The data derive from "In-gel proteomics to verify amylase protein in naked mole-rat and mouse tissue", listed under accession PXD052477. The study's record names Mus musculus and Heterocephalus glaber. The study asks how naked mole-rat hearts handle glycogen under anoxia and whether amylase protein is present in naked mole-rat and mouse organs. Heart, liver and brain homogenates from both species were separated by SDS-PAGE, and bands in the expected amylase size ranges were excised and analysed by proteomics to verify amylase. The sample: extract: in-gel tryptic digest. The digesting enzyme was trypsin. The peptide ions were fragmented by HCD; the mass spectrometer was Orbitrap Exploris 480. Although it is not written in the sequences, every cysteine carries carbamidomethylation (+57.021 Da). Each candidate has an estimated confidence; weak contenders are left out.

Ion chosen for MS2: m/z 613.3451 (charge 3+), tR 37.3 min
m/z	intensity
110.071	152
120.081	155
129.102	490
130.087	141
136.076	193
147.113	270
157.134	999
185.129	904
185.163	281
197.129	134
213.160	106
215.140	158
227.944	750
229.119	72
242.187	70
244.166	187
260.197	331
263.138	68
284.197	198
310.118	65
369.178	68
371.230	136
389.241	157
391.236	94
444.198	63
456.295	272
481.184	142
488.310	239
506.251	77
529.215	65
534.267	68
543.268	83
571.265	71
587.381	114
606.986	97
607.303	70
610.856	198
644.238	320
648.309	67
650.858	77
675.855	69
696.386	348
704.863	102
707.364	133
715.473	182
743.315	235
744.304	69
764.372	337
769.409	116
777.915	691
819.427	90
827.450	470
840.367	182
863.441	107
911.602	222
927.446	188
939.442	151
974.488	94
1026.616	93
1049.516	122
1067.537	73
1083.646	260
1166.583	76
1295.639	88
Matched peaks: y1 at 147.11 | y2 at 260.20 | y3 at 389.24 | y4 at 488.31 | y5 at 587.38 | y6 at 715.47 | y8 at 911.60 | y8^2 at 456.30 | y9 at 1026.62 | y10 at 1083.65 | y11^2 at 610.86 | y13^2 at 696.39 | y14^2 at 777.92 | y15^2 at 827.45 | b2 at 185.13 | b3 at 284.20 | b9 at 927.45 | b13^2 at 675.86 | y1-18 at 129.10 | y1-17 at 130.09 | y2-18 at 242.19 | y3-18 at 371.23 | y14-17^2 at 769.41 | a2 at 157.13 | internal PV at 197.13 | internal VE at 229.12 | internal VY at 263.14 | internal HGD at 310.12 | internal GDPV at 369.18 | imm(H) at 110.07 | imm(Y) at 136.08
Likeliest peptide: ALVYGNHGDPVKVVELK
Estimated probability: 0.99
Molecular formula: C84H136N22O24; Theoretical neutral mass: 1837.0098 Da; Mass error: +2.0 ppm; Explained intensity: 62%; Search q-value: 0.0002; Protein's organism: Heterocephalus glaber; Observed mass: 1837.013 Da
Likely also present: IVM(+15.99)EKEVEVGGCVFPK/3 at m/z 612.98, with b2 at 213.16 | y2 at 244.17 | y3 at 391.24 | y7 at 764.37 | y8 at 863.44 | b8 at 974.49